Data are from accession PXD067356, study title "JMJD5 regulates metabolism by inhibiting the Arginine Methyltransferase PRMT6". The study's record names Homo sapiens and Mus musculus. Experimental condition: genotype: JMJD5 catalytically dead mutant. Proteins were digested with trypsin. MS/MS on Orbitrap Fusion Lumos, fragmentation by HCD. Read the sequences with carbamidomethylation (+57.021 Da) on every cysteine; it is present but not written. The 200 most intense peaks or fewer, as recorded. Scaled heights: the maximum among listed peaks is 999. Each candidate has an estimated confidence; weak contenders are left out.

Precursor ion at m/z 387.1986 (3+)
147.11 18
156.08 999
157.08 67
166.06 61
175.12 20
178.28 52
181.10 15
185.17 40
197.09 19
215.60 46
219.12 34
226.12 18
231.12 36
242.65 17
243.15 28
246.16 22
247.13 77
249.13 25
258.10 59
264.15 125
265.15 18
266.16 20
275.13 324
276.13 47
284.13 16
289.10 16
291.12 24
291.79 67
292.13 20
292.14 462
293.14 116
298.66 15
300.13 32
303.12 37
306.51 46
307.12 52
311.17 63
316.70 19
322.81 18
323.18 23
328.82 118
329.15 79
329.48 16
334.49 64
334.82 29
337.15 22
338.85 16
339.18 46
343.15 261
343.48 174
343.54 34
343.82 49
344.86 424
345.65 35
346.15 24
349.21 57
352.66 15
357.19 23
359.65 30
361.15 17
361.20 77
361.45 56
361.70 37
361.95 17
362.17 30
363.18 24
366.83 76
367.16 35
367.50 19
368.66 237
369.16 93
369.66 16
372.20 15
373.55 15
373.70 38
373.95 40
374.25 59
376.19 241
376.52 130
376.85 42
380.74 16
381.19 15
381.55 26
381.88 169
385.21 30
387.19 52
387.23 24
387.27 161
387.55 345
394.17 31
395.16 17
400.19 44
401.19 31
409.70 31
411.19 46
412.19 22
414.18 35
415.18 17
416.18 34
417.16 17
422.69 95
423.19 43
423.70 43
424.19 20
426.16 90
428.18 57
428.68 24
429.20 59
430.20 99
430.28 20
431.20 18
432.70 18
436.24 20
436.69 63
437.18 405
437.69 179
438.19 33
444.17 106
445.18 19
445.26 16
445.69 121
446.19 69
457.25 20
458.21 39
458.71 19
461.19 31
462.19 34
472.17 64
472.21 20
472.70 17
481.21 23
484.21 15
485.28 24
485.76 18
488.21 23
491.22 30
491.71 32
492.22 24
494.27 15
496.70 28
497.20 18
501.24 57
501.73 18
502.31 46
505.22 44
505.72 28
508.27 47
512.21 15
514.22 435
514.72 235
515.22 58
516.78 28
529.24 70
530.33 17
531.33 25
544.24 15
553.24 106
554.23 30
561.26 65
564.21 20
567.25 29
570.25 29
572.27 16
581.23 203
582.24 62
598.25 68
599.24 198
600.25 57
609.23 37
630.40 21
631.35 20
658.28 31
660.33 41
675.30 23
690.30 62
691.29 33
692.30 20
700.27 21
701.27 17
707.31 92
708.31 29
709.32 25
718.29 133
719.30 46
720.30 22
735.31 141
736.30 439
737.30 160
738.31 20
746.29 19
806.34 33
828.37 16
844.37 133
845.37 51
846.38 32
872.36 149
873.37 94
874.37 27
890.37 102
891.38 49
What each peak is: no ion series assigned
Peptide: no reliable match
Neutral mass: 1158.574 Da